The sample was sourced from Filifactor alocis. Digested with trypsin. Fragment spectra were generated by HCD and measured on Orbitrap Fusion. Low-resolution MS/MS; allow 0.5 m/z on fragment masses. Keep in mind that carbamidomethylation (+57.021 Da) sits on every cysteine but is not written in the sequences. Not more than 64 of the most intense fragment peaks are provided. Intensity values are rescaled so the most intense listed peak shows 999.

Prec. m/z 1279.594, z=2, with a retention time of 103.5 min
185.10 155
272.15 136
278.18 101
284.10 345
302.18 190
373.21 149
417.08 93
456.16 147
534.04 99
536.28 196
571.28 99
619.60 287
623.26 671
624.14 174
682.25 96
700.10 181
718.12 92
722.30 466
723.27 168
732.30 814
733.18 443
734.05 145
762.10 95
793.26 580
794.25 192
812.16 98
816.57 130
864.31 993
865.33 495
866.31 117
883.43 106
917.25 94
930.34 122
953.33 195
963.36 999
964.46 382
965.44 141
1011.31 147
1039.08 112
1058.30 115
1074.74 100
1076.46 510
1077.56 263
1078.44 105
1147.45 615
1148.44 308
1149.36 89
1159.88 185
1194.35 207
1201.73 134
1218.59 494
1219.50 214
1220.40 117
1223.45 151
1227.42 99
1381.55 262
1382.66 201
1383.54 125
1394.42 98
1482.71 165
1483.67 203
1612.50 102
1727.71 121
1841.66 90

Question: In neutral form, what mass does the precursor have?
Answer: With 1.00728 as the proton mass, (m/z − 1.00728) × 2 = 2557.173 Da.

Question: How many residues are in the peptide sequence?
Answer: It has 24 residues.

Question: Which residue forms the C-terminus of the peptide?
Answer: It is lysine (K).

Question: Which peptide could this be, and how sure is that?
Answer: TTVATDENDETYAAIVAAVSEEMK
Assignment confidence: high, 99%
Next best: nothing close

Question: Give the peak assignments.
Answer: 278.18 y2 | 536.28 y4 | 623.26 y5 | 722.30 y6 | 793.26 y7 | 864.31 y8 | 963.36 y9 | 1147.45 y11 | 1218.59 y12 | 1381.55 y13 | 1482.71 y14 | 302.18 b3 | 373.21 b4 | 718.12 b7 | 185.10 b2-H2O | 284.10 b3-H2O | 456.16 b5-H2O | 571.28 b6-H2O | 700.10 b7-H2O | 930.34 b9-NH3 | 1058.30 b10-H2O | 1394.42 b13-NH3 | 1076.46 y10 or b10 | 624.14 y5 13C | 723.27 y6 13C | 794.25 y7 13C | 865.33 y8 13C | 964.46 y9 13C | 1148.44 y11 13C | 1219.50 y12 13C | 1382.66 y13 13C

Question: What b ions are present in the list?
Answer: b3, b4 and b7.

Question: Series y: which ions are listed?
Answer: y2, y4, y5, y6, y7, y8, y9, y11, y12, y13 and y14.